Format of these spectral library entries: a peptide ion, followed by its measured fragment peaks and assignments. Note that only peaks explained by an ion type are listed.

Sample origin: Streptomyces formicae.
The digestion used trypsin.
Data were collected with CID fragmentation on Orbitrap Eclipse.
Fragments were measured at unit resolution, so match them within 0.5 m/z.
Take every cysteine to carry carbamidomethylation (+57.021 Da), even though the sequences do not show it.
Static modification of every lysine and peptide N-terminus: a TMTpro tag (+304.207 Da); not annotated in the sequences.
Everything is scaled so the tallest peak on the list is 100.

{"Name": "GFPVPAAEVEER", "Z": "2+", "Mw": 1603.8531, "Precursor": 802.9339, "mass": [304.07, 362.24, 481.33, 509.27, 532.22, 677.43, 705.39, 706.29, 883.49, 900.47, 901.41, 944.56, 1073.59, 1096.52, 1097.52, 1172.58, 1243.60, 1301.72, 1430.76], "ab": [11, 18, 16, 51, 13, 17, 54, 6, 6, 56, 6, 7, 17, 100, 16, 9, 15, 32, 11], "ann": ["y2", "b1", "a2", "b2", "y4", "a4", "b4", "b4 isotope", "y8-NH3", "y8", "y8 isotope", "b7", "b8", "y10", "y10 isotope", "b9", "y11", "b10", "b11"]}
ID confidence: 99%

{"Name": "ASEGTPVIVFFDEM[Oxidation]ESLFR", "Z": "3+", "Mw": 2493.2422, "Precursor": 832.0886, "mass": [322.17, 435.28, 474.22, 522.23, 579.83, 651.37, 653.38, 750.40, 751.38, 946.51, 947.55, 987.41, 1021.92, 1030.93, 1042.41, 1043.44, 1059.58, 1060.57, 1078.01, 1087.48, 1158.59, 1161.04, 1189.49, 1336.55], "ab": [54, 52, 20, 50, 100, 23, 51, 78, 34, 45, 31, 36, 27, 49, 56, 47, 57, 38, 35, 25, 68, 58, 62, 34], "ann": ["y2", "y3", "b7++", "y4", "b9++", "y5", "b10++", "b5", "b5 isotope", "b7", "b7 isotope", "b15++", "b16-H2O++ or b16-NH3++", "b16++", "y8", "y8 isotope", "b8", "b8 isotope", "b17-H2O++", "b17++", "b9", "b18++", "y9", "y10"]}
ID confidence: 99%

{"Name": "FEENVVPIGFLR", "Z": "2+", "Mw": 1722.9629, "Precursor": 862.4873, "mass": [452.27, 581.30, 702.47, 710.32, 824.53, 900.54, 923.50, 1014.60, 1022.53, 1143.62, 1232.66, 1272.72], "ab": [16, 20, 88, 23, 24, 18, 46, 28, 100, 33, 17, 40], "ann": ["b1", "b2", "y6", "b3", "b4", "y8", "b5", "y9", "b6", "y10", "b8", "y11"]}
ID confidence: 99%